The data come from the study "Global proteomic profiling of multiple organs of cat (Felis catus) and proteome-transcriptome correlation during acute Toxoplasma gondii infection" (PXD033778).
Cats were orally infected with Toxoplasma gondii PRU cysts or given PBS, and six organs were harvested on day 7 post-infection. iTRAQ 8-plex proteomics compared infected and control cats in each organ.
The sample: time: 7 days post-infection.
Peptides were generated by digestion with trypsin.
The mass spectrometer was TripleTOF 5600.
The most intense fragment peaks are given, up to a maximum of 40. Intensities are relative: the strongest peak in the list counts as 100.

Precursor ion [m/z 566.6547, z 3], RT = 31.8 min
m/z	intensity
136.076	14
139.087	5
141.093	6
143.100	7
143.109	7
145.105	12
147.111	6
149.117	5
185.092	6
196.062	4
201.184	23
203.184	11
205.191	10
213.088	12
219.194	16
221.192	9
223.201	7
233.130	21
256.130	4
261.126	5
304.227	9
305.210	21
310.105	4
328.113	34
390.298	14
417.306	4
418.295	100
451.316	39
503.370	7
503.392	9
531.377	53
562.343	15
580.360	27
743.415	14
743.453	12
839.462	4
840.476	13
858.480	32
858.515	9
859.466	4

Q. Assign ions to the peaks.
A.
136.08 → Imm-Y
185.09 → internal-PD-CO
213.09 → internal-PD
305.21 → tag ion
328.11 → internal-PDD
390.30 → a1
418.30 → b1
451.32 → y1
503.39 → a2
531.38 → b2
562.34 → y2-H2O
580.36 → y2
743.42 → y3
743.45 → b4
840.48 → y4
858.48 → b5

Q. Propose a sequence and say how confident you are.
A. (itraq8)-LLPDDPYEK(itraq8)
Chance of being right: 99%